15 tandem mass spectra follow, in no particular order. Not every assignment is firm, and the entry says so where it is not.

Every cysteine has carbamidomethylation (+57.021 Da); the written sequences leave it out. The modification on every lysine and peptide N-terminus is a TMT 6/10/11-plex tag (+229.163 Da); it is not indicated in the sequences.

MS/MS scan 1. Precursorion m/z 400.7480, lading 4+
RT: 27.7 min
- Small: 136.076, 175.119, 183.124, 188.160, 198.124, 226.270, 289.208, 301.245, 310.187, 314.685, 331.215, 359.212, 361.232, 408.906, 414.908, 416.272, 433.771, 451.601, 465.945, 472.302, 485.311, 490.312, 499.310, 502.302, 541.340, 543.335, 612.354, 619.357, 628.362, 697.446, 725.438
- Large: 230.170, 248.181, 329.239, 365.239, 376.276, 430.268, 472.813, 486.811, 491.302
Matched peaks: 376.276 is y1 | 491.302 is y4++ | 359.212 is b1 | 472.302 is b2 | 619.357 is b3 | 331.215 is a1 | 230.170 is whole tag
Candidate sequences:
  ELFM[Oxidation]TKK - 0.40
Measured neutral mass: 1598.963 Da

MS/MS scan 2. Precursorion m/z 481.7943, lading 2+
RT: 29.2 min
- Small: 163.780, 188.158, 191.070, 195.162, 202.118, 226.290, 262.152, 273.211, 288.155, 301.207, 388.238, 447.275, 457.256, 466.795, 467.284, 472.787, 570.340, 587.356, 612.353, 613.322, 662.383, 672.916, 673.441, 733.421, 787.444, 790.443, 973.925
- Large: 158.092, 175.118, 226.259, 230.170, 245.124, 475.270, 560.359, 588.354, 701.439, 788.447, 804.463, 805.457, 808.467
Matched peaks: 175.118 is y1 | 262.152 is y2 | 662.383 is y6 | 301.207 is b1 | 388.238 is b2 | 475.270 is b3 | 588.354 is b4 | 701.439 is b5 | 158.092 is y1-NH3 | 245.124 is y2-NH3 | 457.256 is b3-H2O | 570.340 is b4-H2O | 273.211 is a1 | 447.275 is a3 | 560.359 is a4 | 673.441 is a5 | 472.787 is prec-H2O++ | 288.155 is internal SSL | 230.170 is whole tag
Candidate sequences:
  ASSLLSR - 0.85
Calculated monoisotopic mass: 961.5759 Da
Precursor mass error: -2.0 ppm
Measured neutral mass: 961.574 Da

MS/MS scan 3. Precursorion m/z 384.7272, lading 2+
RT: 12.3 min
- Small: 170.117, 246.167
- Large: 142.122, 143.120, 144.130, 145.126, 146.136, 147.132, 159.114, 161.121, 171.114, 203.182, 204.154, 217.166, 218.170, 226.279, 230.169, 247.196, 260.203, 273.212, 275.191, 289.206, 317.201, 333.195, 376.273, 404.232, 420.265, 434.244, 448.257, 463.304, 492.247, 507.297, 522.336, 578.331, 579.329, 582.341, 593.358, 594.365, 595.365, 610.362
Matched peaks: none
Candidate sequences: unknown
Measured neutral mass: 767.440 Da

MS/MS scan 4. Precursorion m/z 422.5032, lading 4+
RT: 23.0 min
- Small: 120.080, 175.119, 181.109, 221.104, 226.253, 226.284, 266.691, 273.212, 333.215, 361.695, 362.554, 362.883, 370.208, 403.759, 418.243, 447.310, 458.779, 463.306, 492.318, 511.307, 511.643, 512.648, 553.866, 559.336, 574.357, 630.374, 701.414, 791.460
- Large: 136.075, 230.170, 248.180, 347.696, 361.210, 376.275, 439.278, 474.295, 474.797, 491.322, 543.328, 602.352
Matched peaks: none
Candidate sequences: unassigned
Measured neutral mass: 1685.984 Da

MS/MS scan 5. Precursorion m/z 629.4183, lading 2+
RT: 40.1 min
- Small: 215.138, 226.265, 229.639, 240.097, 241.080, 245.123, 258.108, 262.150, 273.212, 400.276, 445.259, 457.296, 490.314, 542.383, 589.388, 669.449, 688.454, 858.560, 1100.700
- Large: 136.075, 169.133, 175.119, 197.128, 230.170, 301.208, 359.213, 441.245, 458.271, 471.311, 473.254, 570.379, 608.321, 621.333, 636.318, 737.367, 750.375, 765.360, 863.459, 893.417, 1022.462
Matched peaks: none
Candidate sequences: unknown
Measured neutral mass: 1256.822 Da

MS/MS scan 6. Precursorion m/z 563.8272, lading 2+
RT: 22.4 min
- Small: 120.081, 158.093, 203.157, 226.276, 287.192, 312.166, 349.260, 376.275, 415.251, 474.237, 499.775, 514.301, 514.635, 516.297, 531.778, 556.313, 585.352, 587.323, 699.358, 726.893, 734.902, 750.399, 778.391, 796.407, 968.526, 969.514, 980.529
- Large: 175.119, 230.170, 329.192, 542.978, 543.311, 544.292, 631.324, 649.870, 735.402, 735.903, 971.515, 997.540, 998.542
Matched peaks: none
Candidate sequences: unknown
Measured neutral mass: 1125.640 Da

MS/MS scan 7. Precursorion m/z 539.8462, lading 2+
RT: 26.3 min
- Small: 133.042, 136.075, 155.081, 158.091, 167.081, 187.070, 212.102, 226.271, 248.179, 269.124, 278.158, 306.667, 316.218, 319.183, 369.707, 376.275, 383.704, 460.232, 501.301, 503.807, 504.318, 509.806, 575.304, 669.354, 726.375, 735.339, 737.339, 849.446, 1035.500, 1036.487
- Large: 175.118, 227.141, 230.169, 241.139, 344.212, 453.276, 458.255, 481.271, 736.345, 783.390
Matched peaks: none
Candidate sequences: no confident match
Measured neutral mass: 1077.678 Da

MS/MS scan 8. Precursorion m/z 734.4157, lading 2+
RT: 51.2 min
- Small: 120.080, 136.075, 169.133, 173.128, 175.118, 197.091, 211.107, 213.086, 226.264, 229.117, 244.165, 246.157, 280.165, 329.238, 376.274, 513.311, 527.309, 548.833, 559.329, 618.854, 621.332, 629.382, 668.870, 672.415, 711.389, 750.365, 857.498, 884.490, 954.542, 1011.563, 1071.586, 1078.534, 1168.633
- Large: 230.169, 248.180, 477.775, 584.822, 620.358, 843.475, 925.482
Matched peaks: none
Candidate sequences: no peptide assigned
Measured neutral mass: 1466.817 Da

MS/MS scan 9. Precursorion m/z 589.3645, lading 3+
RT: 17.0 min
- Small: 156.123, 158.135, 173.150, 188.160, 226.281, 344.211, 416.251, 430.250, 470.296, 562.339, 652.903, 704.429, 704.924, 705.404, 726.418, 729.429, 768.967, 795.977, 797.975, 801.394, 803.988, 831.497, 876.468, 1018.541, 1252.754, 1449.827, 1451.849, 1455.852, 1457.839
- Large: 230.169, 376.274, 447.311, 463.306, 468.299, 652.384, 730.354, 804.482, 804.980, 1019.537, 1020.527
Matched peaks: 376.274 is y1 | 463.306 is y2 | 468.299 is y4++ | 831.497 is b3 | 416.251 is b3++ | 652.384 is b5++ | 230.169 is whole tag
Candidate sequences:
  EKDKDSK - 0.65
Measured neutral mass: 1765.072 Da

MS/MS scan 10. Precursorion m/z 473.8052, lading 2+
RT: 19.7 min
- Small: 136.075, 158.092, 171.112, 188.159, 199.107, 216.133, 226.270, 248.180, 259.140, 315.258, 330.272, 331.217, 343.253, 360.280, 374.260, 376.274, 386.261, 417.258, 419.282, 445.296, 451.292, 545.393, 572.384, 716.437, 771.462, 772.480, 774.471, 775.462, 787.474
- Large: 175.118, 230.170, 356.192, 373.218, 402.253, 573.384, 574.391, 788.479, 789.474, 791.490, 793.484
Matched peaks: none
Candidate sequences: unassigned
Measured neutral mass: 945.596 Da

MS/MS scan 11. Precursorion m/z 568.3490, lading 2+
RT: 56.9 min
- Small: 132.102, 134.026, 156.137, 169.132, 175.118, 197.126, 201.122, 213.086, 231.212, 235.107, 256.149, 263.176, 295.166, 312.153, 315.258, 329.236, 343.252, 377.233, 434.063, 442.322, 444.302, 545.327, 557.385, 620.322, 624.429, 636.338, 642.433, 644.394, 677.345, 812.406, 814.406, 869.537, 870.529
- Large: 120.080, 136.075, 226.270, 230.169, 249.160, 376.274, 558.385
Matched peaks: none
Candidate sequences: no peptide assigned
Measured neutral mass: 1134.683 Da

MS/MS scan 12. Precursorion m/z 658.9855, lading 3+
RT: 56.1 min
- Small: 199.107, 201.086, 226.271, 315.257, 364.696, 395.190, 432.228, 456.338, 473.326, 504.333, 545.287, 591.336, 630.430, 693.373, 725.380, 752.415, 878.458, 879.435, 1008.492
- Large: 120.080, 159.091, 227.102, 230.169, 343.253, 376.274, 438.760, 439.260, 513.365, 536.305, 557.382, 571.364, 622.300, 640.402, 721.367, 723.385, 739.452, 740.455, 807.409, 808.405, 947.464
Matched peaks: none
Candidate sequences: unknown
Measured neutral mass: 1973.935 Da

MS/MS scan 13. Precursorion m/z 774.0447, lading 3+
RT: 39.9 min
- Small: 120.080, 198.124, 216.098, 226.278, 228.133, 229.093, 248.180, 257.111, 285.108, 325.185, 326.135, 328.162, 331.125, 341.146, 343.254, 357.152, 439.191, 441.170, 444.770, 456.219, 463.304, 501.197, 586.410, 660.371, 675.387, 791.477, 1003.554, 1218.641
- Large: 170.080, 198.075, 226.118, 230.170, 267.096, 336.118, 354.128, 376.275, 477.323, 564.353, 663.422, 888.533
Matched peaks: none
Candidate sequences: no peptide assigned
Measured neutral mass: 2319.112 Da

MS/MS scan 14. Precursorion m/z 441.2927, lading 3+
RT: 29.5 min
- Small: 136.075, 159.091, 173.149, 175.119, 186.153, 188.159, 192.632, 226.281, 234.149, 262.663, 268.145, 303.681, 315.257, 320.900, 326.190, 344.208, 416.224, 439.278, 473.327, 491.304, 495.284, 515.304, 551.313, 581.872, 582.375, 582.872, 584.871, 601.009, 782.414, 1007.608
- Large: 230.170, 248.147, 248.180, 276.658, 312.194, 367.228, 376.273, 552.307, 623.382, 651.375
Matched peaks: none
Candidate sequences: no reliable match
Measured neutral mass: 1320.856 Da

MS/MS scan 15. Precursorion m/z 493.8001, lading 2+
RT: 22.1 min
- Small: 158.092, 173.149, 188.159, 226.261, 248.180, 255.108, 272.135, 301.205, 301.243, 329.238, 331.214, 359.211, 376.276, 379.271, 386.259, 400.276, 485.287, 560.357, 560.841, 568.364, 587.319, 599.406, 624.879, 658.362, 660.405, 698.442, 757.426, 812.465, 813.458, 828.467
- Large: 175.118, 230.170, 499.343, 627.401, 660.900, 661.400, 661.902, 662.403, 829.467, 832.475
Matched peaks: 175.118 is y1 | 658.362 is y6 | 329.238 is b1 | 386.259 is b2 | 499.343 is b3 | 627.401 is b4 | 698.442 is b5 | 158.092 is y1-NH3 | 272.135 is y2-NH3 | 301.243 is a1 | 599.406 is a4 | 485.287 is prec-NH3++ | 230.170 is whole tag
Candidate sequences:
  VGLQANR - 0.80
Measured neutral mass: 985.586 Da

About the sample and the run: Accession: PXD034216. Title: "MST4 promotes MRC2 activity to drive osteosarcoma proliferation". Species of origin: Homo sapiens. Sample conditions: strain: SaOS-2; material: osteosarcoma cells; tmt mix: MST4 overexpression and empty vector control, three replicates each. The proteins were cleaved with trypsin. Run on Orbitrap Fusion, fragmented with HCD.